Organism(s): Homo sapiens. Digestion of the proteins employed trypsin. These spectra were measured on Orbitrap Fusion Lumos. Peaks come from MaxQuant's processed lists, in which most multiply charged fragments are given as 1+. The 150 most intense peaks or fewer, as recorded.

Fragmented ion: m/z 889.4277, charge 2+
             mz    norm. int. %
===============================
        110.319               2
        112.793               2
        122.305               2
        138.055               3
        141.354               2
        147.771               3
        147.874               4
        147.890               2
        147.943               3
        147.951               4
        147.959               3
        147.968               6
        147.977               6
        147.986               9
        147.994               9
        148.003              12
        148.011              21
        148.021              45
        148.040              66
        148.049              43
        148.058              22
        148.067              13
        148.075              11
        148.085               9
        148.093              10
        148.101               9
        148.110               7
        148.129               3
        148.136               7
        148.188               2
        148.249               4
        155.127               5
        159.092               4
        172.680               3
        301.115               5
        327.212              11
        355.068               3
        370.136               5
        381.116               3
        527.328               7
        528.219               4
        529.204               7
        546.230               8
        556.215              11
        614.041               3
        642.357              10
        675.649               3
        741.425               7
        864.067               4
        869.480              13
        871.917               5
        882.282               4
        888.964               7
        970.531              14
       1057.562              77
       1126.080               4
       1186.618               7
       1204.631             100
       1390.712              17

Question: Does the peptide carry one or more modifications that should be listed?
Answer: Yes. Modification(s): a heavy SILAC label on K16.

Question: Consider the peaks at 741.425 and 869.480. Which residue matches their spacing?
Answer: The match is glutamine (Q): gap 128.055, residue mass 128.059.

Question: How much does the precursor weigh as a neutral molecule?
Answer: Computed: 1776.841 Da. Method: (m/z − 1.00728) × 2.

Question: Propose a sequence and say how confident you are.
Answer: GENSWFSTQVDTVATK[Label:13C(6)15N(2)] [99%]

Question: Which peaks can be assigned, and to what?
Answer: y1 155.127 | imm(W) 159.092 | b3 301.115 | y3 327.212 | b4-H2O 370.136 | y5 527.328 | b5-H2O 556.215 | y6 642.357 | y7 741.425 | y8 869.480 | y9 970.531 | y10 1057.562 | y11-H2O 1186.618 | y11 1204.631 | y12 1390.712

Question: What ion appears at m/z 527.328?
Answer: m/z 527.328 is due to y5, that is, the last 5 residues (TVATK), charge 1+.

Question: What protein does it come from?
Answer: Amino acid transporter heavy chain SLC3A2 (SLC3A2, P08195), residues 314 to 329.

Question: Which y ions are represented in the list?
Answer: y1, y3, y5, y6, y7, y8, y9, y10, y11 and y12.